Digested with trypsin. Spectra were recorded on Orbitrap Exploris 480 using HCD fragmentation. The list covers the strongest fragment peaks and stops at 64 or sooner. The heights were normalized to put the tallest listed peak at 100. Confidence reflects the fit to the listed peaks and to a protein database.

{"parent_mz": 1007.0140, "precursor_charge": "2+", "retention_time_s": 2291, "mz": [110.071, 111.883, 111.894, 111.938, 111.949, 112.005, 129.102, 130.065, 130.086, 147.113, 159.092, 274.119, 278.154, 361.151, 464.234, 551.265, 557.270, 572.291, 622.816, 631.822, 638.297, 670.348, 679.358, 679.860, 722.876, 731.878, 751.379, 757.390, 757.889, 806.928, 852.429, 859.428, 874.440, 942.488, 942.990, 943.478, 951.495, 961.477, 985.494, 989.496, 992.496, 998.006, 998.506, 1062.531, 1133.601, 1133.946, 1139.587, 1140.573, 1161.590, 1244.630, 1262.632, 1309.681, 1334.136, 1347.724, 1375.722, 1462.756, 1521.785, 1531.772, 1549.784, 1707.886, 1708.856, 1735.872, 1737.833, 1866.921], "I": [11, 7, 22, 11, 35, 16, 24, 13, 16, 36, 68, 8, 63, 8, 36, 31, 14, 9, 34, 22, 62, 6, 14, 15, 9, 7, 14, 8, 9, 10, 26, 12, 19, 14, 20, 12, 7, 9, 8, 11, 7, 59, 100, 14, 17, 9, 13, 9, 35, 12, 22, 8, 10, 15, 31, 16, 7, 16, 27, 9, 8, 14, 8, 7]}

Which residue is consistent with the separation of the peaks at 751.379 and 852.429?
Spacing 101.050 -> threonine (T), residue mass 101.048.

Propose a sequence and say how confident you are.
EAAERFGISTVTISSWMK
Probability correct: 0.99

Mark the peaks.
147.113,y1
278.154,y2
464.234,y3
551.265,y4
638.297,y5
751.379,y6
852.429,y7
951.495,y8
1139.587,y10
1309.681,y12
806.928,y14^2
942.488,y17^2
557.270,b5
874.440,b8
961.477,b9
1062.531,b10
1161.590,b11
1262.632,b12
631.822,b12^2
1375.722,b13
1462.756,b14
731.878,b14^2
1549.784,b15
1735.872,b16
1866.921,b17
129.102,y1-H2O
130.086,y1-NH3
572.291,b11-H2O^2
1244.630,b12-H2O
622.816,b12-H2O^2
679.358,b13-H2O^2
679.860,b13-NH3^2
722.876,b14-H2O^2
1531.772,b15-H2O
859.428,b16-H2O^2
1133.601,a11
1347.724,a13
1521.785,a15
998.006,p-H2O^2
998.506,p-NH3^2
274.119,internal SW
361.151,internal SSW
159.092,W immonium
942.990,y17^2 isotope